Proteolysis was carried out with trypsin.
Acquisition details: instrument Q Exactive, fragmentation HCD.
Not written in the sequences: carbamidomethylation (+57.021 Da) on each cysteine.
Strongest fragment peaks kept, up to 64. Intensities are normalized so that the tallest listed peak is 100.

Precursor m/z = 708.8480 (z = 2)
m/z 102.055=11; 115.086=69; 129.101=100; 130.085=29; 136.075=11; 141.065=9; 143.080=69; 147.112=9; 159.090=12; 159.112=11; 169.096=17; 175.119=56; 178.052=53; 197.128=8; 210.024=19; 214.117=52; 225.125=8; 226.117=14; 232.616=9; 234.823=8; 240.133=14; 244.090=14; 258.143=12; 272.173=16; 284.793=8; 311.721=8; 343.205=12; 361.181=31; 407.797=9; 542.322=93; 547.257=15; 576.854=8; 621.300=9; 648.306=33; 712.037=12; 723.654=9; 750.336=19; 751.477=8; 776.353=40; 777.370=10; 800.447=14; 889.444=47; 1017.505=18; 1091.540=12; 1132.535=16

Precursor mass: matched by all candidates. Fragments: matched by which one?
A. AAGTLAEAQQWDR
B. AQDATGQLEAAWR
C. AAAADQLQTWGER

Candidate C, AAAADQLQTWGER. Ion types: b and y; matched: 2 for A, 1 for B and 10 for C.

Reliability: good, 90%
Ions assigned: immonium E (102.06), a2 (115.09), b2 (143.08), immonium W (159.09), y1 (175.12), b3 (214.12), int(DQ) (244.09), y3 (361.18), y4 (547.26), y5 (648.31), y6 (776.35), y7 (889.44), y8 (1017.51), y9 (1132.54)